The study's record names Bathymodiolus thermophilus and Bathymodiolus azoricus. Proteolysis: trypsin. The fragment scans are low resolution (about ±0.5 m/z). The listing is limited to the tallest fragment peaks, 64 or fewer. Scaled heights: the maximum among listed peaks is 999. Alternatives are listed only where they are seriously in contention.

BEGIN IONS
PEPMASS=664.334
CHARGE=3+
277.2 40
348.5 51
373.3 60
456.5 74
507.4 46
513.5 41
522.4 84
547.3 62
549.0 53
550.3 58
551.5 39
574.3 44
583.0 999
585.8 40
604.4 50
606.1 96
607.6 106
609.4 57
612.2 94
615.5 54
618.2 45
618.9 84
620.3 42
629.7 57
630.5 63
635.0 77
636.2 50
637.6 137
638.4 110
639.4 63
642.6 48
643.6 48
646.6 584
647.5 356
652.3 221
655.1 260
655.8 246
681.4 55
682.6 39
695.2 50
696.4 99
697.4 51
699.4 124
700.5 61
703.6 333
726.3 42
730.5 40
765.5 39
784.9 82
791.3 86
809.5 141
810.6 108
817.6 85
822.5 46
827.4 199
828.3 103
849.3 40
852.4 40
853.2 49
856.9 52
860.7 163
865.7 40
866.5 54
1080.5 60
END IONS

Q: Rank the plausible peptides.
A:
1. GTTYYLGAPGVSQSSYALR - very high, 99%

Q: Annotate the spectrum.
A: 583.0 [y11 2+] | 646.6 [y13 2+] | 703.6 [y14 2+] | 827.4 [b8] | 809.5 [b8-H2O] | 699.4 [b6] | 828.3 [b8 13C] | 696.4 [y6] | 522.4 [y4] | 784.9 [y15 2+] | 700.5 [b6 13C] | 1080.5 [b11] | 609.4 [y5] | 681.4 [b6-H2O] | 866.5 [y16 2+] | 697.4 [y6 13C]

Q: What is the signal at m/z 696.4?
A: That's y6 at m/z 696.4, in other words the last 6 residues (SSYALR), charge 1+.

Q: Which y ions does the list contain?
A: y4, y5, y6, y11, y13, y14, y15 and y16.

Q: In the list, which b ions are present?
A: b6, b8 and b11.

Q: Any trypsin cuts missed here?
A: None present.